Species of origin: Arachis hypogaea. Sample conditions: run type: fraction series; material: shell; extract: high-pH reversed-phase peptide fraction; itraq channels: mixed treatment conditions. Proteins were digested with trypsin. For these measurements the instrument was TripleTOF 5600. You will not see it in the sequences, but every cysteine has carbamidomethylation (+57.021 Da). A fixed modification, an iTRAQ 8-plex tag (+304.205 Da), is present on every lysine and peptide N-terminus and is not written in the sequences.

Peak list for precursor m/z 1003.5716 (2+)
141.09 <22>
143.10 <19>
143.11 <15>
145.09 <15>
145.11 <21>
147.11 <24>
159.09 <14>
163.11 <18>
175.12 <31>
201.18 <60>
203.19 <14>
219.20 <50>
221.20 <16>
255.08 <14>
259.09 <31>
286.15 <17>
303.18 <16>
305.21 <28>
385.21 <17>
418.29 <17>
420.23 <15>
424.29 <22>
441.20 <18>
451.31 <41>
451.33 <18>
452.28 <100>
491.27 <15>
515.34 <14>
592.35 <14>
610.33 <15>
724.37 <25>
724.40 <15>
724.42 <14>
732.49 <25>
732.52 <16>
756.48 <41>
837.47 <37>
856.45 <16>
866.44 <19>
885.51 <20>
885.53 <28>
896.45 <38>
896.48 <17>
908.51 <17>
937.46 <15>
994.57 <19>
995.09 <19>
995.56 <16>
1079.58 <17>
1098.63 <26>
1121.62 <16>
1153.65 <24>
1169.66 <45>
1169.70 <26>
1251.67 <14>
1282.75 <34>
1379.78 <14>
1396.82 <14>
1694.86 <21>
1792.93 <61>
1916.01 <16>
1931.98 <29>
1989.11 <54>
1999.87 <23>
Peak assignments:
m/z 175.12: y1 +R
m/z 303.18: y2 +Q
m/z 515.34: y4 +LV
m/z 756.48: y6 +LQ
m/z 885.51: y7 +E
m/z 1098.63: y9 +NV
m/z 1169.66: y10 +A
m/z 1282.75: y11 +L
m/z 452.28: b1 +F
m/z 724.40: b4 +GTN
m/z 837.47: b5 +L
m/z 908.51: b6 +A
m/z 1121.62: b8 +NV
m/z 286.15: y2-NH3
m/z 1379.78: y12-NH3
m/z 592.35: b3-H2O
m/z 424.29: a1
m/z 994.57: prec-H2O^2+
Putative peptide: FGTNLANVELQLVQR
Confidence in the match: almost certain
Calculated mass: 2005.1263 Da
Precursor error: +1.2 ppm
Explained intensity: 32%
Order not fixed by the main ion series: G2-N4, N7-V8, L10-Q11, L12-V13